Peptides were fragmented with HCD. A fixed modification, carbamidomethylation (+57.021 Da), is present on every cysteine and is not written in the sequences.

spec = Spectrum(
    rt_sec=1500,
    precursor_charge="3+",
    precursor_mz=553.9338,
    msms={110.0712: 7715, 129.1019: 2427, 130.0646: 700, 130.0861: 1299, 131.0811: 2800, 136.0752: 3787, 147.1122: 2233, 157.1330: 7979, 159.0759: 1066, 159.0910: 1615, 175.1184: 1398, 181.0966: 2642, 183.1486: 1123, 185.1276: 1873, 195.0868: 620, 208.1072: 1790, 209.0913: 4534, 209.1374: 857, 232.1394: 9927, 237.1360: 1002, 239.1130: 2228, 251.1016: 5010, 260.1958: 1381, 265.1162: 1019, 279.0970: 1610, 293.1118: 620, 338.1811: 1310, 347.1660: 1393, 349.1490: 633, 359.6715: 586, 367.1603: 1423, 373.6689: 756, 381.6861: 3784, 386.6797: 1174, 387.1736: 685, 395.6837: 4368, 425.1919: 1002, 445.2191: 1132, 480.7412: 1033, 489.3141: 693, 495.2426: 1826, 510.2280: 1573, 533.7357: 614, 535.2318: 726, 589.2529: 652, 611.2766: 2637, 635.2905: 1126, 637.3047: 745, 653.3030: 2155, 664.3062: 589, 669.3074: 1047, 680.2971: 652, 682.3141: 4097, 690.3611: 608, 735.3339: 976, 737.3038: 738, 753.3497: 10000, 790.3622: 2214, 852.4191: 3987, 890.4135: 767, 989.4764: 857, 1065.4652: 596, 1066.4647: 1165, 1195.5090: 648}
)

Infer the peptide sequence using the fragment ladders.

The uncharged mass of the precursor at m/z 553.9338 (3+) is 1658.780 Da.

y ions, from the C-terminus, starting at water plus a proton (19.018):
y1 175.1184: +156.1006 = R
y2 232.1394: +57.0210 = G
y3 347.1660: +115.0266 = D
y4 510.2280: +163.0620 = Y
y5 611.2766: +101.0486 = T
y6 682.3141: +71.0375 = A
y7 753.3497: +71.0356 = A
y8 852.4191: +99.0694 = V
y9 989.4764: +137.0573 = H
Subtracting the last y ion from MH+: 670.31 = an open gap

The steps fix {670.31}HVAATYDGR, where a mass stands for residues that they leave open.

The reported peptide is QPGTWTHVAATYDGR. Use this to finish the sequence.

QPGTWT weighs 670.307, for the gap of 670.31.
Whole peptide: calculated 1658.780 Da, measured 1658.780.

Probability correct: 0.99
Identified fragments:
- y(1)+, 175.1184
- y(2)+, 232.1394
- y(3)+, 347.1660
- y(4)+, 510.2280
- y(5)+, 611.2766
- y(6)+, 682.3141
- y(7)+, 753.3497
- y(8)+, 852.4191
- y(9)+, 989.4764
- y(9)++, 495.2426
- y(6)-H2O+, 664.3062
- y(7)-H2O+, 735.3339
- b(2)-H2O+, 208.1072
- b(2)-NH3+, 209.0913
- b(4)-NH3+, 367.1603
- b(6)-H2O+, 653.3030
- b(7)-H2O+, 790.3622
- b(7)-H2O++, 395.6837
- b(8)-NH3+, 890.4135
- b(8)-H2O++, 445.2191
- b(9)-H2O++, 480.7412
- int GT-CO, 131.0811
- int GT, 159.0759
- int HV-CO, 209.1374
- int HV, 237.1360
- int TH, 239.1130
- int YD-CO, 251.1016
- int TY, 265.1162
- int YD, 279.0970
- int THV, 338.1811
- int WTH, 425.1919
- Imm-H, 110.0712
- Imm-Y, 136.0752
- Imm-W, 159.0910